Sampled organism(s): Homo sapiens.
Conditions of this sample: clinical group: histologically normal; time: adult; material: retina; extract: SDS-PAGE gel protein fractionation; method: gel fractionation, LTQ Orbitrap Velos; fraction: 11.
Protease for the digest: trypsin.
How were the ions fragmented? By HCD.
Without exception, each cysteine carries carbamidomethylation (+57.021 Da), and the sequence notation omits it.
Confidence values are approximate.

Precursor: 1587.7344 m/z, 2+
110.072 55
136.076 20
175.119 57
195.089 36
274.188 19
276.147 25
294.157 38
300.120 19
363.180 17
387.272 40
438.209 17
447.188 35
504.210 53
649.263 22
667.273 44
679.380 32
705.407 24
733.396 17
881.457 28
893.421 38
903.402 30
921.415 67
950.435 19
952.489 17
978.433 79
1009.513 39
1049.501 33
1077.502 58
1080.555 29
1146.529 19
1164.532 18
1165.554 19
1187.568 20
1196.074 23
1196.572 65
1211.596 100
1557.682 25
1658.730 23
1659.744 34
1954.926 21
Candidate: ESTFGYVHGVSGPVVTACDMAGAAMYELVR
Estimated confidence: 99%
Modified residues: only the fixed ones
Chemical formula: C138H212N36O44S3
Calculated monoisotopic mass: 3173.4620 Da
Mass error: -2.5 ppm
Intensity explained: 83%
Protein's organism: Homo sapiens
Precursor neutral mass: 3173.454 Da
Residues whose order the peaks leave open: E1-V7, G12-V15, A17-D19, A24-M25, Y26-E27
Labelled peaks:
imm. H	110.07
imm. Y	136.08
y_1	175.12
HG internal	195.09
y_2	274.19
VHG internal	294.16
b_3-H2O	300.12
y_3	387.27
b_4-H2O	447.19
b_5-H2O	504.21
b_6-H2O	667.27
y_5	679.38
y_7	881.46
a_8	893.42
b_8-H2O	903.40
b_8	921.42
a_9	950.44
y_8	952.49
b_9	978.43
y_9	1009.51
y_20^2	1049.50
b_10	1077.50
y_10	1080.56
b_11-H2O	1146.53
b_11	1164.53
y_23-NH3^2	1187.57
y_23^2	1196.07
y_11	1211.60
y_14	1557.68
y_15	1658.73
y_15+i	1659.74